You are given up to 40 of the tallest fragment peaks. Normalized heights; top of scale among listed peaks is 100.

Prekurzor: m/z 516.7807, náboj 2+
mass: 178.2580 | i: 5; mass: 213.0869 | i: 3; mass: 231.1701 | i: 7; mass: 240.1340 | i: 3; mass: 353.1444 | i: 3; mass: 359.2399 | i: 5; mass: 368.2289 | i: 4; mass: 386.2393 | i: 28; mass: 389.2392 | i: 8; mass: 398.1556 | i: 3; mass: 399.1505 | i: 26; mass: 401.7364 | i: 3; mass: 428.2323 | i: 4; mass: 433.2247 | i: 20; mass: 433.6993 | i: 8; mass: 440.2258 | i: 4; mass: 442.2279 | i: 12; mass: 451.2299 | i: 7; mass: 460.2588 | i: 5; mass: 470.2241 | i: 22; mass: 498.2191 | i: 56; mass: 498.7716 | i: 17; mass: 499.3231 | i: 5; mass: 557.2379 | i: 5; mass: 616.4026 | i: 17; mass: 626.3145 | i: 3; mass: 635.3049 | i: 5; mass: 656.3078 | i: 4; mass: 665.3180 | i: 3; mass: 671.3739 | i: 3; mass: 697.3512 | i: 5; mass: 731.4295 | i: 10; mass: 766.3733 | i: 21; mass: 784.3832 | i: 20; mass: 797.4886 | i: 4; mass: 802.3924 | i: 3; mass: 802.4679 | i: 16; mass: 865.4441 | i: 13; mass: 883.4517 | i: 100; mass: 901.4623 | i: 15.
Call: ETADVKASVL
Reliability: 99%
Competing matches: -
Modifications: none
Elemental formula: C44H77N11O17
Monoisotopic mass: 1031.5499 Da
Error: -2.9 ppm
Matched intensity: 68%
Bond coverage: 6 of 9
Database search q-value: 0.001
Source protein: Nuclear pore complex protein Nup93 (NUP93, Q8N1F7)
Residues: 54-63
Species: Homo sapiens
Ions assigned:
mass: 178.2580 | i: 5 | annotation: none; mass: 213.0869 | i: 3 | annotation: b(2)-H2O; mass: 231.1701 | i: 7 | annotation: y(2); mass: 240.1340 | i: 3 | annotation: none; mass: 353.1444 | i: 3 | annotation: none; mass: 359.2399 | i: 5 | annotation: none; mass: 368.2289 | i: 4 | annotation: none; mass: 386.2393 | i: 28 | annotation: int. VKAS; mass: 389.2392 | i: 8 | annotation: y(4); mass: 398.1556 | i: 3 | annotation: none; mass: 399.1505 | i: 26 | annotation: b(4)-H2O; mass: 401.7364 | i: 3 | annotation: y(8) 2+; mass: 428.2323 | i: 4 | annotation: none; mass: 433.2247 | i: 20 | annotation: none; mass: 433.6993 | i: 8 | annotation: none; mass: 440.2258 | i: 4 | annotation: none; mass: 442.2279 | i: 12 | annotation: b(9)-H2O 2+; mass: 451.2299 | i: 7 | annotation: b(9) 2+; mass: 460.2588 | i: 5 | annotation: none; mass: 470.2241 | i: 22 | annotation: none; mass: 498.2191 | i: 56 | annotation: b(5)-H2O; mass: 498.7716 | i: 17 | annotation: none; mass: 499.3231 | i: 5 | annotation: y(5)-H2O; mass: 557.2379 | i: 5 | annotation: none; mass: 616.4026 | i: 17 | annotation: y(6); mass: 626.3145 | i: 3 | annotation: b(6)-H2O; mass: 635.3049 | i: 5 | annotation: none; mass: 656.3078 | i: 4 | annotation: none; mass: 665.3180 | i: 3 | annotation: none; mass: 671.3739 | i: 3 | annotation: none; mass: 697.3512 | i: 5 | annotation: b(7)-H2O; mass: 731.4295 | i: 10 | annotation: y(7); mass: 766.3733 | i: 21 | annotation: none; mass: 784.3832 | i: 20 | annotation: b(8)-H2O; mass: 797.4886 | i: 4 | annotation: none; mass: 802.3924 | i: 3 | annotation: b(8); mass: 802.4679 | i: 16 | annotation: y(8); mass: 865.4441 | i: 13 | annotation: none; mass: 883.4517 | i: 100 | annotation: b(9)-H2O; mass: 901.4623 | i: 15 | annotation: b(9).

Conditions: The material is from Homo sapiens. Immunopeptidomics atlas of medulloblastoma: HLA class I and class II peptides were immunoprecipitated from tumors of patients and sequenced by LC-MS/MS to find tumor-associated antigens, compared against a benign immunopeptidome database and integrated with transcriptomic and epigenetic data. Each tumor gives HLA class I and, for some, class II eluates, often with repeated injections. The sample: material: brain tumor tissue; clinical group: medulloblastoma; extract: HLA class I immunoprecipitation (W6/32). Which protease was used? None; the peptides were measured undigested. Tandem mass spectra were obtained on Orbitrap Fusion Lumos by means of CID fragmentation.